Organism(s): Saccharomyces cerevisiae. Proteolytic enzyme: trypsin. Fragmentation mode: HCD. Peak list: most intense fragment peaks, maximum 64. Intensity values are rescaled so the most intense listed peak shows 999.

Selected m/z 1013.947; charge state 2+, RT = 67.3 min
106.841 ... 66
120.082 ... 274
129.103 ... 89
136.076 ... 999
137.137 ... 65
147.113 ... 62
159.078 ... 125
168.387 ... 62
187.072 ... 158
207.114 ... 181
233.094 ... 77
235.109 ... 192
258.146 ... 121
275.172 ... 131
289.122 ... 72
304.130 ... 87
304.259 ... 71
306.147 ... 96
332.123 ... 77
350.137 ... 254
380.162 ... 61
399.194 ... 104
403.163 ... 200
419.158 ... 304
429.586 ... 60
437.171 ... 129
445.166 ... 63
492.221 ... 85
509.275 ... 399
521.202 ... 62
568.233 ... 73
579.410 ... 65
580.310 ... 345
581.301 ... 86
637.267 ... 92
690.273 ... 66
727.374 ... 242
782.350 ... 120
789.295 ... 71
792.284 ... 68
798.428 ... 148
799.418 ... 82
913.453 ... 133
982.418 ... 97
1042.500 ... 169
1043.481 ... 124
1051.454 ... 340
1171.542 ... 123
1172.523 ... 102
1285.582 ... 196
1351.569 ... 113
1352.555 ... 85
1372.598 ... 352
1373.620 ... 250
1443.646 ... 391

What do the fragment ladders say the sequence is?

Given a precursor m/z of 1013.947 and a charge of 2+, the neutral mass equals 2025.879 Da.

Take water plus a proton (19.018) as the start and read the y series from the C-terminus:
y1 147.113: +128.095 = K
y2 275.172: +128.059 = Q
y4 509.275: +234.103 = a mass that would fit A + Y, or F + S, or H + P
y5 580.310: +71.035 = A
y6 727.374: +147.064 = F
y7 798.428: +71.054 = A
y8 913.453: +115.025 = D
y9 1042.500: +129.047 = E
y10 1171.542: +129.042 = E
y11 1285.582: +114.040 = N
y12 1372.598: +87.016 = S
y13 1443.646: +71.048 = A
MH+ exceeds the last y ion by 583.24, corresponding to residues not identified by this step

The b series goes from the N-terminus, and its starting value is a proton (1.007):
b? 187.072: +186.065 = a mass that would fit W, or A + D, or E + G
b? 350.137: +163.065 = Y
b? 437.171: +87.034 = S

Across the two ladders, b 437.171 to the complement of y 1443.646: 147.08 = F

The steps fix [186.065 Da]YSFASNEEDAFA[234.103 Da]QK, where a mass stands for residues that they leave open.

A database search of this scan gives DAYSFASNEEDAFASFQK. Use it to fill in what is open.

DA weighs 186.064, for the gap of 186.065.
SF weighs 234.100, for the gap of 234.103.
The whole peptide comes to 2025.859 Da, against 2025.879 measured.

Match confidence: high
Fragment annotation: y1 147.113, y2 275.172, y4 509.275, y5 580.310, y6 727.374, y7 798.428, y8 913.453, y9 1042.500, y10 1171.542, y11 1285.582, y12 1372.598, y13 1443.646, b2 187.072, b3 350.137, b4 437.171, y1-H2O 129.103, y2-NH3 258.146, b3-H2O 332.123, b4-H2O 419.158, b6-H2O 637.267, a2 159.078, internal AY-CO 207.114, internal AY 235.109, internal SFA 306.147, immonium F 120.082, immonium Y 136.076